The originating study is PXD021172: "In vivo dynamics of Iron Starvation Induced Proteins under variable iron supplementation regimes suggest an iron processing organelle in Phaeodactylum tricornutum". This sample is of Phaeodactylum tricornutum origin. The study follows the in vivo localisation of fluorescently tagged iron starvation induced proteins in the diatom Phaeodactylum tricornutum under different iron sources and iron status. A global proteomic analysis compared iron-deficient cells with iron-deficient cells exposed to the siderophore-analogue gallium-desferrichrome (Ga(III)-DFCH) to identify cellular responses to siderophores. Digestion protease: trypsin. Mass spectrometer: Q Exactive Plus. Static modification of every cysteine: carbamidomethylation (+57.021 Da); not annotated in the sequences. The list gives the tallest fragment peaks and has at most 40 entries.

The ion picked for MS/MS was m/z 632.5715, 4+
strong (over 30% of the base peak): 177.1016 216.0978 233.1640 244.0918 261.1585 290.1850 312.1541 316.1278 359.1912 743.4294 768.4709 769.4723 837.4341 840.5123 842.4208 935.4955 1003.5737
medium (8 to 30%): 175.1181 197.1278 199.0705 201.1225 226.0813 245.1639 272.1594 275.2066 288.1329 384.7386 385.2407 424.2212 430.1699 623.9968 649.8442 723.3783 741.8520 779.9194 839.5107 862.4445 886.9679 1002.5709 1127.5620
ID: NEWEVPVDLFFHRDPEELKK
Confidence: 0.99
Next best: none
Modifications: none | Formula: C117H171N29O34 | Calculated monoisotopic mass: 2526.2543 Da | Protein's organism: Phaeodactylum tricornutum | Observed mass: 2526.257 Da | Residues the ladder does not order: N1-E2, E4-V5, F11-D14, P15-L18
What each peak is: 275.2066 y(2); 743.4294 y(6); 649.8442 y(10)^2; 723.3783 y(11)^2; 779.9194 y(12)^2; 837.4341 y(13)^2; 886.9679 y(14)^2; 935.4955 y(15)^2; 623.9968 y(15)^3; 244.0918 b(2); 430.1699 b(3); 226.0813 b(2)-H2O; 216.0978 a(2); 312.1541 int(PVD)